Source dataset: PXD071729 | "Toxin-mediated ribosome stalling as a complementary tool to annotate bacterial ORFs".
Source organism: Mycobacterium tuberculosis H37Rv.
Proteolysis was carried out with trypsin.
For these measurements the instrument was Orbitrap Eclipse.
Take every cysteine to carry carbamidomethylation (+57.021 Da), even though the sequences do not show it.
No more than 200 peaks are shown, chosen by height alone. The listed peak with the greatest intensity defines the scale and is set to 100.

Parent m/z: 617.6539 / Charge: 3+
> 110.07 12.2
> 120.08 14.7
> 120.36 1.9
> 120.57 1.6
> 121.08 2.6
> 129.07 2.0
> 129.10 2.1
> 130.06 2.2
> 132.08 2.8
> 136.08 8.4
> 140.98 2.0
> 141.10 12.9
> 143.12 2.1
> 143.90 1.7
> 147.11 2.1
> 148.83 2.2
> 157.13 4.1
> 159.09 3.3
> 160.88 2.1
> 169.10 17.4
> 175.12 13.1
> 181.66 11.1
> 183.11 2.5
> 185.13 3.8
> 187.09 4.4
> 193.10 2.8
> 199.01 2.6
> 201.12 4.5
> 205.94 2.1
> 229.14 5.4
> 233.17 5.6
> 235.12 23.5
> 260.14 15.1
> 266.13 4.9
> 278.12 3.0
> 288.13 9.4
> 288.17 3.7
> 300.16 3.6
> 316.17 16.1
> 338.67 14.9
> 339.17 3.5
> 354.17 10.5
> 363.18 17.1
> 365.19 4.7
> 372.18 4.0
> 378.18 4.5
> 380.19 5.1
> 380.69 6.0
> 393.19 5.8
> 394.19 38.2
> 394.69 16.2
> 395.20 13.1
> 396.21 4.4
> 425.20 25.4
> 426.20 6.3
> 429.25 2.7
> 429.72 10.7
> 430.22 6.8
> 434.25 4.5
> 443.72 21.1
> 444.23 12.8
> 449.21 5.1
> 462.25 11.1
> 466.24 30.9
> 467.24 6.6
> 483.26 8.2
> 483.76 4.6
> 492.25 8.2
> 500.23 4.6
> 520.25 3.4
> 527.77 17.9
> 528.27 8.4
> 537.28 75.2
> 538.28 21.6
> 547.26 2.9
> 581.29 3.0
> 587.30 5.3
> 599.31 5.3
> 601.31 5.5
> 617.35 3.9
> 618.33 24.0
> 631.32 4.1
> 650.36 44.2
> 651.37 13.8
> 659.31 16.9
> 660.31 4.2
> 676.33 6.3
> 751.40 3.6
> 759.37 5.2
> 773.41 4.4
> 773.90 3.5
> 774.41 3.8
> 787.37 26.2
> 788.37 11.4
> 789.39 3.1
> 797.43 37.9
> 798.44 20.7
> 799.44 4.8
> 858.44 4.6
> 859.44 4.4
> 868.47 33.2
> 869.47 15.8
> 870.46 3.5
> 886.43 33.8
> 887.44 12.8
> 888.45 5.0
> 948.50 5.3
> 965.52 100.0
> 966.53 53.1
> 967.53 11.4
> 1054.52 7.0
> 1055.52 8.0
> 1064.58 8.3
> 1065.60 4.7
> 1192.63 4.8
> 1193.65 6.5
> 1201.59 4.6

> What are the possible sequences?
TWHPHQVPAFLAAGYR, 0.99

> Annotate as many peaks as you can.
  110.07 imm H
  120.08 imm F
  121.08 imm F 13C
  129.07 int AG
  136.08 imm Y
  141.10 int PA-CO
  157.13 int LA-CO
  159.09 imm W
  169.10 int PA
  175.12 y1+
  185.13 int LA
  235.12 int HP
  260.14 a2+
  266.13 int HQ
  288.13 b2+
  316.17 int PAF
  363.18 int PHQ
  365.19 int HQV
  372.18 int HPH
  378.18 y3-NH3+
  394.19 b6++
  394.69 b6++ 13C
  395.20 y3+
  396.21 y3+ 13C
  425.20 b3+
  426.20 b3+ 13C
  443.72 b7++
  444.23 b7++ 13C
  449.21 y4-NH3+
  462.25 int PHQV
  466.24 y4+
  467.24 y4+ 13C
  483.26 y9++
  483.76 y9++ 13C
  492.25 b8++
  500.23 int HPHQ
  520.25 y5-NH3+
  527.77 b9++
  528.27 b9++ 13C
  537.28 y5+
  538.28 y5+ 13C
  601.31 b10++
  650.36 y6+
  651.37 y6+ 13C
  659.31 b5+
  660.31 b5+ 13C
  759.37 a6+
  787.37 b6+
  788.37 b6+ 13C
  797.43 y7+
  798.44 y7+ 13C
  799.44 y7+ 13C2
  858.44 a7+
  859.44 a7+ 13C
  868.47 y8+
  869.47 y8+ 13C
  886.43 b7+
  887.44 b7+ 13C
  888.45 b7+ 13C2
  948.50 y9-NH3+
  965.52 y9+
  966.53 y9+ 13C
  967.53 y9+ 13C2
  1054.52 b9+
  1055.52 b9+ 13C
  1201.59 b10+

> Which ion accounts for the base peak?
The peak at m/z 965.52 is assigned to y9+, which represents the last 9 residues (PAFLAAGYR), charge 1+.

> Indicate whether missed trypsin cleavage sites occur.
It has none.

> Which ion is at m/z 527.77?
Peak m/z 527.77 -> b9++: the first 9 residues (TWHPHQVPA), charge 2+.